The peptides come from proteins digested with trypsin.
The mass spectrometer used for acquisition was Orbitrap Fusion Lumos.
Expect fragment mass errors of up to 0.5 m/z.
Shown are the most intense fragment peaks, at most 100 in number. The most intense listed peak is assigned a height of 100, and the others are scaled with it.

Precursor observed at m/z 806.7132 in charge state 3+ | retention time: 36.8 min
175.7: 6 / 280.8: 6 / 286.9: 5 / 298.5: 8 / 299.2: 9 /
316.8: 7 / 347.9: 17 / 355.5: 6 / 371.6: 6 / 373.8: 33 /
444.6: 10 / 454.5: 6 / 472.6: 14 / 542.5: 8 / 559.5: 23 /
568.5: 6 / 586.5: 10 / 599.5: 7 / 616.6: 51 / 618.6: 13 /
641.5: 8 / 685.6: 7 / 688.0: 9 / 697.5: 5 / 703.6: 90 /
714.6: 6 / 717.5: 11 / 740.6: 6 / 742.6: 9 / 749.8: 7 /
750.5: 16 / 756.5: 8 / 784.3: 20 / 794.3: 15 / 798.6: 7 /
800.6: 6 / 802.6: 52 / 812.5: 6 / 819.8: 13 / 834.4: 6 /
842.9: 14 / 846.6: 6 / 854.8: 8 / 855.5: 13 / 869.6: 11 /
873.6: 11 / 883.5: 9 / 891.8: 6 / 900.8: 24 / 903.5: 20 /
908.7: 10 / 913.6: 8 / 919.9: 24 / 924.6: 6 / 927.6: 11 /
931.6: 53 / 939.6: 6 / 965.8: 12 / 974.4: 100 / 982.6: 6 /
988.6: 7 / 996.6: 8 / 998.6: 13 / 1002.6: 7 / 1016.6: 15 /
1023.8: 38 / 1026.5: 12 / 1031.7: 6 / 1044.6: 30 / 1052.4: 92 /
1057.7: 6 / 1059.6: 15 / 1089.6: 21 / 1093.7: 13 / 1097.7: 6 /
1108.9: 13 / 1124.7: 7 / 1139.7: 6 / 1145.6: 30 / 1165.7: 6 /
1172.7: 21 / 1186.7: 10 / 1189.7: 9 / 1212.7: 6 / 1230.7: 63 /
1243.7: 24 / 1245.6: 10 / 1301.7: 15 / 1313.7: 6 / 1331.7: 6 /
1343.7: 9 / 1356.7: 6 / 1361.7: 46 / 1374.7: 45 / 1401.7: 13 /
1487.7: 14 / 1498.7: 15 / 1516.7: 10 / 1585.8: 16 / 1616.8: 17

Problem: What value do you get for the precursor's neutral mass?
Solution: A neutral mass of 2417.118 Da follows from (m/z − 1.00728) × 3.

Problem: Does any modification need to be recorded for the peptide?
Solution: No reportable modification.

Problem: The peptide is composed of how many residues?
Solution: Number of residues: 23.

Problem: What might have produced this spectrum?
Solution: DSLGVFDVSHMGEIEVSGPDATR
Chance of being right: 0.99

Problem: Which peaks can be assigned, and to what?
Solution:
- y5, 559.5
- b13++, 688.0
- y7, 703.6
- y14++, 749.8
- y8, 802.6
- y16++, 842.9
- y17++, 900.8
- y9-H2O, 913.6
- y9, 931.6
- y18++, 974.4
- y19++, 1023.8
- y10, 1044.6
- y20++, 1052.4
- b10, 1057.7
- y21++, 1108.9
- y12-H2O, 1212.7
- y12, 1230.7
- b12, 1245.6
- y13-H2O, 1343.7
- b13-H2O, 1356.7
- y13, 1361.7
- b13, 1374.7
- b14, 1487.7
- y14, 1498.7
- y15, 1585.8
- b15, 1616.8